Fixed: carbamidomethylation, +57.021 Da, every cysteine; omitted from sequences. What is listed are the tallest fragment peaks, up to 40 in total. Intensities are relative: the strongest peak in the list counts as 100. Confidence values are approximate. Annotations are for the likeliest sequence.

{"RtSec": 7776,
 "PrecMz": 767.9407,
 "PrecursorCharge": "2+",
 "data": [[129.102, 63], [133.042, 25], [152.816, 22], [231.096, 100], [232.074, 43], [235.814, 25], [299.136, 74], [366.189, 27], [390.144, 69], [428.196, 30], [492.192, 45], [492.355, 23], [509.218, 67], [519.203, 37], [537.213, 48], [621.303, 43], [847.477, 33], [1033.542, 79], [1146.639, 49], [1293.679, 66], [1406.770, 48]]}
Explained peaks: 621.303 (y(4)), 847.477 (y(6) +LI), 1033.542 (y(8) +GE), 1146.639 (y(9) +L), 1293.679 (y(10) +F), 1406.770 (y(11) +L)
Candidates:
1) KLFLGELIYPWR 0.99
Modified residues: none
Monoisotopic mass: 1533.8708 Da
Intensity explained: 31%
Bond coverage: 6 of 11
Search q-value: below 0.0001
Source protein: Isoform 2 of Phosphatidylinositol N-acetylglucosaminyltransferase subunit Q (PIGQ, Q9BRB3-2)
Location: 563-574
Species: Homo sapiens
Observed mass: 1533.867 Da
Order taken from the database: G5-E6, Y9-R12

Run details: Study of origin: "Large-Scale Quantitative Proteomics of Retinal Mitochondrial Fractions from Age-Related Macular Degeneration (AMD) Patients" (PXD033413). The biological source of the sample is Homo sapiens. Digested with trypsin. Run on Orbitrap Fusion Lumos.